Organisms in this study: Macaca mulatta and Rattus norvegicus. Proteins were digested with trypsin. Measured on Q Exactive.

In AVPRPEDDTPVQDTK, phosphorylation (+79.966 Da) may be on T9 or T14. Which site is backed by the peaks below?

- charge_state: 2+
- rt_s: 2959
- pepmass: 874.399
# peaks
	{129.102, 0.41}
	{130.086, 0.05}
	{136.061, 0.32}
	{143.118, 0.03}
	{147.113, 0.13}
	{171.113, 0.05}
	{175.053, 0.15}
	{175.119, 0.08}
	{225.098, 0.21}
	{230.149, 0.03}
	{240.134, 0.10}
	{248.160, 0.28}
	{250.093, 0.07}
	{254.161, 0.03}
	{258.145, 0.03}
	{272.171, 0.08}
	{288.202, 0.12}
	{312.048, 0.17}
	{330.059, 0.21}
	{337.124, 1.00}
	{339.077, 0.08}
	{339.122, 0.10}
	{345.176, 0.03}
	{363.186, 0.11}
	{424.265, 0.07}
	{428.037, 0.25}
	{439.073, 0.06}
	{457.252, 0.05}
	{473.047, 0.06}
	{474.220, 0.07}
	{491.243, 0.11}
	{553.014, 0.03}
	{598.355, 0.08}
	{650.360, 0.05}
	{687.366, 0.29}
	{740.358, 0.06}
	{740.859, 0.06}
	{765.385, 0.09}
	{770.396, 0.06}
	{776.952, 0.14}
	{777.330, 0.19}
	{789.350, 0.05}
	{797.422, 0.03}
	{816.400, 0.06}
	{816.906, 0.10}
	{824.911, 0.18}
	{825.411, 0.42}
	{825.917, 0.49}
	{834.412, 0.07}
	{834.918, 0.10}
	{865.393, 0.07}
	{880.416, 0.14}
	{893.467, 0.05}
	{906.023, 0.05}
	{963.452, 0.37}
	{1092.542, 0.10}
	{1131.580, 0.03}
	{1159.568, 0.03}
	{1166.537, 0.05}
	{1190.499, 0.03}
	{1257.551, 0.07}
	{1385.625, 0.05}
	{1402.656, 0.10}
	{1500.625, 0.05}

A modification at T9 accounts for y2 at 248.160, y3 at 363.186 and y6 at 687.366, whereas one at T14 does not. The location is T9: AVPRPEDDT[+79.9663]PVQDTK.

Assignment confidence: very high, 99%
Labelled peaks: [(129.102, "y1-H2O"), (130.086, "y1-NH3"), (143.118, "a2"), (147.113, "y1"), (171.113, "b2"), (230.149, "y2-H2O"), (248.160, "y2"), (345.176, "y3-H2O"), (363.186, "y3"), (424.265, "b4"), (474.220, "y4-NH3"), (491.243, "y4"), (650.360, "b6"), (687.366, "y6"), (740.358, "y13-H3PO4 2+"), (740.859, "y13-H3PO4 2+ M+1"), (765.385, "b7"), (770.396, "y7-H3PO4"), (789.350, "y13 2+"), (825.411, "precursor-H3PO4 2+"), (825.917, "precursor-H3PO4 2+ M+1"), (865.393, "precursor-H2O 2+"), (880.416, "b8"), (963.452, "b9-H3PO4"), (1159.568, "b11-H3PO4"), (1257.551, "b11"), (1402.656, "b13-H3PO4"), (1500.625, "b13")]